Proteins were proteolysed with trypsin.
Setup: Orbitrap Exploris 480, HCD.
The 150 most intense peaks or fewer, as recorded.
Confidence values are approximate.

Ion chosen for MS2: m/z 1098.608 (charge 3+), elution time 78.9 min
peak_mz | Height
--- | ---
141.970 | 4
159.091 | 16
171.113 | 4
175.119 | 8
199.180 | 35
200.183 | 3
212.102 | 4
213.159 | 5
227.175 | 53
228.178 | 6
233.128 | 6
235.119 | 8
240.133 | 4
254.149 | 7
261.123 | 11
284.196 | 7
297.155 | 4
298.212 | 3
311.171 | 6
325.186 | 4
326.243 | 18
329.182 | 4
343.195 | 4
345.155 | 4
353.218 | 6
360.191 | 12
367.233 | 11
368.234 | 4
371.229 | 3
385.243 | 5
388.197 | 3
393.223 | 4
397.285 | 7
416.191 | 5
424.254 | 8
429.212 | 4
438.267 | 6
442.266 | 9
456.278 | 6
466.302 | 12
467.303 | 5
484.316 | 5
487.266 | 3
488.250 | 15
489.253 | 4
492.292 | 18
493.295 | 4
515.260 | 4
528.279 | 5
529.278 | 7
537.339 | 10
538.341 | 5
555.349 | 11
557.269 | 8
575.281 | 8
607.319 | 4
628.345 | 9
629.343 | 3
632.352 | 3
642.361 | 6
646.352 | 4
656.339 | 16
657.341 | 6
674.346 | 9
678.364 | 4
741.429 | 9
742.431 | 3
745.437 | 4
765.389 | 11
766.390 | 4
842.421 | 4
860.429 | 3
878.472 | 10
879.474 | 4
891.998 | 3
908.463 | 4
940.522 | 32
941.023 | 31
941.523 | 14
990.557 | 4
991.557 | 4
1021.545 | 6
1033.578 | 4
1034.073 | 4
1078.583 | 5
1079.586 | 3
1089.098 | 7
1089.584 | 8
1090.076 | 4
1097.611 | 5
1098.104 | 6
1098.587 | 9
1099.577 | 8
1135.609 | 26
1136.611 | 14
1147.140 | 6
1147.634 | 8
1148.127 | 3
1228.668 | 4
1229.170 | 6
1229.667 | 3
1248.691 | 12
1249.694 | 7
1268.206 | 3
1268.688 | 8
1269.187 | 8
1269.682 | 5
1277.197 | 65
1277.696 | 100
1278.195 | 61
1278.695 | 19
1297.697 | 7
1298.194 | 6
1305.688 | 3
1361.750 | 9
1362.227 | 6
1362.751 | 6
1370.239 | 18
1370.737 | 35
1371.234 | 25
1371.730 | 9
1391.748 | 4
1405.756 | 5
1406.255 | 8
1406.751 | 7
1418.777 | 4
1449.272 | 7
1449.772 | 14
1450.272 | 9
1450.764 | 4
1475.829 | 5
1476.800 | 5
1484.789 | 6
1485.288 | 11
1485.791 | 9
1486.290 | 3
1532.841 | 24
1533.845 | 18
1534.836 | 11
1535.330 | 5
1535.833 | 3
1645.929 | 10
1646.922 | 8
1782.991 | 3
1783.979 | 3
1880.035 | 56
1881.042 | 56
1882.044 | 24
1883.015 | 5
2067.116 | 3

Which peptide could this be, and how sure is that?
ILVASAWPYVQSVPHLGNLIGSILSADVFAR - 99%

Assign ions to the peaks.
175.119 (y1), 393.223 (y3), 492.292 (y4), 607.319 (y5), 678.364 (y6), 765.389 (y7), 878.472 (y8), 991.557 (y9), 1078.583 (y10), 1135.609 (y11), 1248.691 (y12), 1475.829 (y14), 1532.841 (y15), 1645.929 (y16), 1782.991 (y17), 891.998 (y17(2+)), 1880.035 (y18), 940.522 (y18(2+)), 1033.578 (y20(2+)), 1147.140 (y22(2+)), 1277.197 (y24(2+)), 1370.239 (y25(2+)), 1405.756 (y26(2+)), 1449.272 (y27(2+)), 1484.789 (y28(2+)), 227.175 (b2), 326.243 (b3), 397.285 (b4), 484.316 (b5), 555.349 (b6), 741.429 (b7), 1228.668 (b11), 1089.098 (y21-NH3(2+)), 1268.688 (y24-NH3(2+)), 466.302 (b5-H2O), 537.339 (b6-H2O), 1297.697 (b12-H2O), 199.180 (a2), 171.113 (int(VA)), 213.159 (int(LV)), 233.128 (int(PY-CO)), 235.119 (int(PH)), 261.123 (int(PY)), 284.196 (int(LVA)), 329.182 (int(VASA)), 345.155 (int(SAW)), 360.191 (int(PYV)), 371.229 (int(LVAS)), 385.243 (int(ILSA)), 416.191 (int(ASAW)), 488.250 (int(PYVQ)), 575.281 (int(PYVQS)), 632.352 (int(PHLGNL)), 674.346 (int(PYVQSV)), 159.091 (imm W), 200.183 (a2 13C), 228.178 (b2 13C), 467.303 (b5-H2O 13C), 489.253 (int(PYVQ) 13C), 493.295 (y4 13C), 538.341 (b6-H2O 13C), 742.431 (b7 13C), 766.390 (y7 13C), 879.474 (y8 13C), 941.023 (y18(2+) 13C), 941.523 (y18(2+) 13C2), 1034.073 (y20(2+) 13C), 1079.586 (y10 13C), 1136.611 (y11 13C), 1147.634 (y22(2+) 13C), 1148.127 (y22(2+) 13C2), 1229.667 (b11 13C), 1249.694 (y12 13C), 1269.187 (y24-NH3(2+) 13C), 1269.682 (y24-NH3(2+) 13C2), 1277.696 (y24(2+) 13C), 1278.195 (y24(2+) 13C2), 1278.695 (y24(2+) 13C3), 1370.737 (y25(2+) 13C), 1371.234 (y25(2+) 13C2), 1371.730 (y25(2+) 13C3), 1406.255 (y26(2+) 13C), 1406.751 (y26(2+) 13C2), 1449.772 (y27(2+) 13C), 1450.272 (y27(2+) 13C2), 1450.764 (y27(2+) 13C3), 1485.288 (y28(2+) 13C), 1485.791 (y28(2+) 13C2), 1486.290 (y28(2+) 13C3), 1533.845 (y15 13C), 1534.836 (y15 13C2), 1535.833 (y15 13C3), 1646.922 (y16 13C), 1783.979 (y17 13C), 1881.042 (y18 13C), 1882.044 (y18 13C2)

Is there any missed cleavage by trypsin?
There are none.

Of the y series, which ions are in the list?
y1, y3, y4, y5, y6, y7, y8, y9, y10, y11, y12, y14, y15, y16, y17, y18, y20, y22, y24, y25, y26, y27 and y28.